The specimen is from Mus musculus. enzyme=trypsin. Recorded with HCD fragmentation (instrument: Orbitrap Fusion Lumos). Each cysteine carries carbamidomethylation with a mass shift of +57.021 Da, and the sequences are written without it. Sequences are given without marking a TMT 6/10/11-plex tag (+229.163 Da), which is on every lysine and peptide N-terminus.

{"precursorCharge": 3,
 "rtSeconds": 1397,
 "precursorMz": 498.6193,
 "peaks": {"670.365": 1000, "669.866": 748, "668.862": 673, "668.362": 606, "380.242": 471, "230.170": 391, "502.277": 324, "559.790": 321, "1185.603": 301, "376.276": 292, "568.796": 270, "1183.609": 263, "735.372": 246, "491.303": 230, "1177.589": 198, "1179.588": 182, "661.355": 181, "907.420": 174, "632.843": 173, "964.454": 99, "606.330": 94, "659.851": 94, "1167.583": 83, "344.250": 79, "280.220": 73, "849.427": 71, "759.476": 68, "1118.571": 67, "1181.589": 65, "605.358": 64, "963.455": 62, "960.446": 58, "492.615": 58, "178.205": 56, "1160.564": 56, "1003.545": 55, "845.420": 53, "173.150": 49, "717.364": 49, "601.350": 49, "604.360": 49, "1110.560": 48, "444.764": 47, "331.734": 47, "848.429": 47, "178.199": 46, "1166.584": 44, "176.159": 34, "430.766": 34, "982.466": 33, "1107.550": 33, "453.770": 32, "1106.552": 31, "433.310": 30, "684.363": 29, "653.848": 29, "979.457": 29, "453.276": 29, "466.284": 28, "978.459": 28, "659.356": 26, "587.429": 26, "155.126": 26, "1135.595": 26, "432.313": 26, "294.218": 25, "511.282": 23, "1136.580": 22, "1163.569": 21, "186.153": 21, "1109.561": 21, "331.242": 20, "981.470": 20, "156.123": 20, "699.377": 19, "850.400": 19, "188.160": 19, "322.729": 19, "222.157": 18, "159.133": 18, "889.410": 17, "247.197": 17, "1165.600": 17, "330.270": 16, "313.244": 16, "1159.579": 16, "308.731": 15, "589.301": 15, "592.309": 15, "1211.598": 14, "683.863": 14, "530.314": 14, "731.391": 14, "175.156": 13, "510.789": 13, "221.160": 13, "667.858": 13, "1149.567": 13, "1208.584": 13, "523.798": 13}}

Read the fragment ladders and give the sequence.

Precursor m/z = 498.6193, charge = 3+, neutral mass = 1492.836 Da.

y series from the C-terminal end, starting value H2O + H+ (19.018):
y1 376.276: +357.258 = K(+229.16)
y2 491.303: +115.027 = D
y3 606.330: +115.027 = D
y4 735.372: +129.042 = E
y5 850.400: +115.028 = D
y6 907.420: +57.020 = G
MH+ - last y ion: 586.42 = K(+229.16) with the terminal +229.16

Series: b; read from: N-terminus; start: a proton (1.007):
b1 587.429: +586.422 = K(+229.16) with the terminal +229.16
b3 759.476: +172.047 = tentatively D + G, order unknown
b5 1003.545: +244.069 = tentatively D + E, or M(+15.99) + P, order unknown
b6 1118.571: +115.026 = D
Going from the last b ion to the whole peptide (MH+ minus water): 357.26 = K(+229.16)

Assigned peptide KGDEDDK, theoretical mass 1492.834 Da.

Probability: 99%
Fragment assignments: 376.28 y1, 491.30 y2, 606.33 y3, 735.37 y4, 850.40 y5, 907.42 y6, 587.43 b1, 294.22 b1++, 322.73 b2++, 759.48 b3, 380.24 b3++, 444.76 b4++, 1003.55 b5, 502.28 b5++, 1118.57 b6, 559.79 b6++, 589.30 y3-NH3, 717.36 y4-H2O, 889.41 y6-H2O, 492.62 p-H2O+++, 230.17 tag ion